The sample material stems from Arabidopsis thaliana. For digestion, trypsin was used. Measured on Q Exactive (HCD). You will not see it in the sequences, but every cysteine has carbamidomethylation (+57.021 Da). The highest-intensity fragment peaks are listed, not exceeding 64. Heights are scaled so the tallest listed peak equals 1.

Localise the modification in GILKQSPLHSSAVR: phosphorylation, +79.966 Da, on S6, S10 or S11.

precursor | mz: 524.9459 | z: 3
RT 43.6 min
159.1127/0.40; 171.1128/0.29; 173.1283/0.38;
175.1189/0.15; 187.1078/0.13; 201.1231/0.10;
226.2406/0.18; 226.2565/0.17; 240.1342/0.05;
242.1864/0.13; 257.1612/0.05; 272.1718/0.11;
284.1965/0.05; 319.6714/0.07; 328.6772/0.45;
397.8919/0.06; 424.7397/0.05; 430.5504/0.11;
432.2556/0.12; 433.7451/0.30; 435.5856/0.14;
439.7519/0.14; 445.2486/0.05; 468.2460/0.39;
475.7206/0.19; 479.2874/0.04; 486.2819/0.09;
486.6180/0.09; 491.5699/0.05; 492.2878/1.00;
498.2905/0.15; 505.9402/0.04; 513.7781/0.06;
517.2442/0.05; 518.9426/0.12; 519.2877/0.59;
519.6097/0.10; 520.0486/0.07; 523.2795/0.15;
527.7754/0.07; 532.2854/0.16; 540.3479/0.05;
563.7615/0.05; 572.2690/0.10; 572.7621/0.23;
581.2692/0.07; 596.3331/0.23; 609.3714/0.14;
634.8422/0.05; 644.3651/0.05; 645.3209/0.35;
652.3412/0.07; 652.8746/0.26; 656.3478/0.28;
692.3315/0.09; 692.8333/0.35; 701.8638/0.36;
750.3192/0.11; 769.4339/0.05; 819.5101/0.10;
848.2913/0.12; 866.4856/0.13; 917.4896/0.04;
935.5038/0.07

Position of the modification: S6. Written out: GILKQS(ph)PLHSSAVR. The ion evidence from y(6)++ at 328.6772, y(8)++ at 433.7451 and y(5) at 519.2877 matches a modified S6 and not a modification on S10. The site that agrees with y(6)++ at 328.6772, y(8)++ at 433.7451 and y(5) at 519.2877 is S6 and not S11.

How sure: 99%
Fragment matches: y(1) = 175.12, y(4) = 432.26, y(5) = 519.29, y(6) = 656.35, y(6)++ = 328.68, y(7) = 769.43, y(8) = 866.49, y(8)++ = 433.75, y(9)++ = 517.24, y(10)++ = 581.27, y(11)++ = 645.32, y(11)+++ = 430.55, y(12)++ = 701.86, y(12)+++ = 468.25, y(13)+++ = 505.94, b(2) = 171.11, b(3) = 284.20, b(5) = 540.35, b(8) = 917.49, b(9)++ = 527.78, y(2)-NH3 = 257.16, y(6)-H2O++ = 319.67, y(8)-H2O++ = 424.74, y(9)-H3PO4 = 935.50, y(10)-H3PO4++ = 532.29, y(10)-H2O++ = 572.27, y(10)-NH3++ = 572.76, y(11)-H3PO4++ = 596.33, y(12)-H3PO4++ = 652.87, b(6)-H3PO4 = 609.37, b(8)-H3PO4 = 819.51, p-H3PO4+++ = 492.29, p-H2O+++ = 518.94, internal LK = 242.19